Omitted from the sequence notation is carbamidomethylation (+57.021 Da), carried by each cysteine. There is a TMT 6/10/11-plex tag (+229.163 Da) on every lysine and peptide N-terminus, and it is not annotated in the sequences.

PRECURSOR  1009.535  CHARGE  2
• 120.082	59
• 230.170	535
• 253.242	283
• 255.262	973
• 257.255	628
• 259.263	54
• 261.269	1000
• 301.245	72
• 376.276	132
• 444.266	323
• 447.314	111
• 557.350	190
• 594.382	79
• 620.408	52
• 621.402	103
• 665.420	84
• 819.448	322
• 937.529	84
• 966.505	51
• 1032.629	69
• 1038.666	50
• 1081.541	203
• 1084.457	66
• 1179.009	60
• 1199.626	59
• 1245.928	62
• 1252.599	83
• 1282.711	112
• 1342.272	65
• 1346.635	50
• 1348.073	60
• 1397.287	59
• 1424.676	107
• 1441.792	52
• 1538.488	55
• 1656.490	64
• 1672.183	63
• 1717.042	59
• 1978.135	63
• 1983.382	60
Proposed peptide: VDLFDFDGNTAFAK (confidence 0.99)
Mods: only the fixed ones
Calculated mass: 2017.0562 Da
Backbone bonds with an ion: 10 of 13
Measured neutral mass: 2017.055 Da
Residues whose order the peaks leave open: V1-D2, F4-D5, G8-N9
Fragment ions: imm F at 120.082, intact tag at 230.170, a1 at 301.245, y1 at 376.276, b2 at 444.266, y2 at 447.314, b3 at 557.350, y3 at 594.382, y4 at 665.420, b5 at 819.448, y7 at 937.529, b6 at 966.505, b7 at 1081.541, y9 at 1199.626, b9 at 1252.599

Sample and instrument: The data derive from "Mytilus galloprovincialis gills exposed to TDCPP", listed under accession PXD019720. The sample under study is from Mytilus galloprovincialis. Sample details: run type: fraction series; material: gills; mixed conditions: control, solvent control (acetone) and TDCPP 10 µg/L at 7 and 28 days; extract: high pH reversed-phase peptide fraction; fraction: fraction 5. The digest was prepared with trypsin. The peptides were measured on LTQ Orbitrap Elite.